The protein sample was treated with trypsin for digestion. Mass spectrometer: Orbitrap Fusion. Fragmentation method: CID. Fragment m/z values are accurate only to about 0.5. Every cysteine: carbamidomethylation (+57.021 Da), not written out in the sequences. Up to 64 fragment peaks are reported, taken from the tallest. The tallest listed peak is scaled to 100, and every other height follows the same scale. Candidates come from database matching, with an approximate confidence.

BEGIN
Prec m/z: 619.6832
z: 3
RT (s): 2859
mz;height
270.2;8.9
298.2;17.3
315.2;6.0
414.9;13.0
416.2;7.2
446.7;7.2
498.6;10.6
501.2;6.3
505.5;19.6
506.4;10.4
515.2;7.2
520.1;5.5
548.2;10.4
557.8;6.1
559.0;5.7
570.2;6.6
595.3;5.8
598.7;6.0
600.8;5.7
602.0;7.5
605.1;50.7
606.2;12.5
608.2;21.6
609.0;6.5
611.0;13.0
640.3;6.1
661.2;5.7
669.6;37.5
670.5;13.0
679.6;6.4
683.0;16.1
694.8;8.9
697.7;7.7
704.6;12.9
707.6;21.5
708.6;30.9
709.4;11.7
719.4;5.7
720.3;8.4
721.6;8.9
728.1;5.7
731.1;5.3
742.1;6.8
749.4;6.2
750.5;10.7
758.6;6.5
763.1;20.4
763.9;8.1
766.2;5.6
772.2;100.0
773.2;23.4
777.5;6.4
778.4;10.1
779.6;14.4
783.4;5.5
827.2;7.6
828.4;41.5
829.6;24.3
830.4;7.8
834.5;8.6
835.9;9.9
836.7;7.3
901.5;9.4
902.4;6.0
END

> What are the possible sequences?
WKEGEGTLKPSLDLVGK, probability 0.99

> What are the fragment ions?
298.2 b(2)-NH3, 315.2 b(2), 414.9 y(8)^2+, 501.2 b(4), 707.6 y(14)^2+, 721.6 b(13)^2+, 763.1 y(15)-H2O^2+, 772.2 y(15)^2+, 828.4 y(8), 829.6 y(8) M+1, 835.9 y(16)^2+, 901.5 b(8), 902.4 b(8) M+1

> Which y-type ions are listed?
y8, y14, y15 and y16.

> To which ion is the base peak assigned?
The peak at m/z 772.2 is y(15)^2+: the last 15 residues (EGEGTLKPSLDLVGK), charge 2+.

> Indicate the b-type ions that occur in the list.
b2, b4, b8 and b13.

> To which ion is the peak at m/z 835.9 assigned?
m/z 835.9 is due to y(16)^2+, that is, the last 16 residues (KEGEGTLKPSLDLVGK), charge 2+.